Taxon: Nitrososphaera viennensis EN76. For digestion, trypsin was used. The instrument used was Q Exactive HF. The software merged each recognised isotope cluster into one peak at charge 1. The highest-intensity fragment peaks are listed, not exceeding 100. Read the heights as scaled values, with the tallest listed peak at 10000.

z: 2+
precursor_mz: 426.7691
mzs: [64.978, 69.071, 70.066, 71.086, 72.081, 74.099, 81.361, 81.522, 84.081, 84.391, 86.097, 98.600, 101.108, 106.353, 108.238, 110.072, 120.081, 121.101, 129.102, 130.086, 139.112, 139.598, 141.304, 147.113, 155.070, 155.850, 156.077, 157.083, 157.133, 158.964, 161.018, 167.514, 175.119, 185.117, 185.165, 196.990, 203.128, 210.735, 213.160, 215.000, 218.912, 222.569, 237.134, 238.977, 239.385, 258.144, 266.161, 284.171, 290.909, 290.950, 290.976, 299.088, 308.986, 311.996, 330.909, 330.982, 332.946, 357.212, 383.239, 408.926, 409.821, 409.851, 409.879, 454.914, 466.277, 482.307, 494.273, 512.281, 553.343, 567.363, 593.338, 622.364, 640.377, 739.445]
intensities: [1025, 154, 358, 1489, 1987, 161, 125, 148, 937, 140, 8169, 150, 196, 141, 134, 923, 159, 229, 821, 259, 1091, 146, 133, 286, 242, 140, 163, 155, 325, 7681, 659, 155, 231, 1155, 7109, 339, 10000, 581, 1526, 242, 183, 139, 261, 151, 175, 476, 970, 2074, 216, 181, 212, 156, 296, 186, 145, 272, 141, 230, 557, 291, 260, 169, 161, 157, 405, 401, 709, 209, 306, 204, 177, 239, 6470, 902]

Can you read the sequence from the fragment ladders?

Precursor: m/z 426.7691; charge: 2+; neutral mass: 851.524 Da.

y series (read from the C-terminus; start 19.018, water plus a proton):
y1 147.113: +128.095 = K
y2 284.171: +137.058 = H
y3 383.239: +99.068 = V
y4 482.307: +99.068 = V
y5 553.343: +71.036 = A
y6 640.377: +87.034 = S
y7 739.445: +99.068 = V
Remaining mass between the last y ion and MH+: 113.09 = L/I

The sequence assigned to this spectrum is IVSAVVHK, and its computed mass is 851.523 Da. The mass differences alone cannot distinguish L from I.

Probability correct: 0.99
Ion assignments:
ion	m/z
y(1)	147.113
y(2)	284.171
y(3)	383.239
y(4)	482.307
y(5)	553.343
y(6)	640.377
y(7)	739.445
b(2)	213.160
y(1)-H2O	129.102
y(1)-NH3	130.086
y(2)-H2O	266.161
y(6)-H2O	622.364
a(2)	185.165
internal-VH	237.134
internal-VSA	258.144
internal-VSAV	357.212
V immonium	72.081
K-NH3 immonium	84.081
L/I immonium	86.097
K immonium	101.108
H immonium	110.072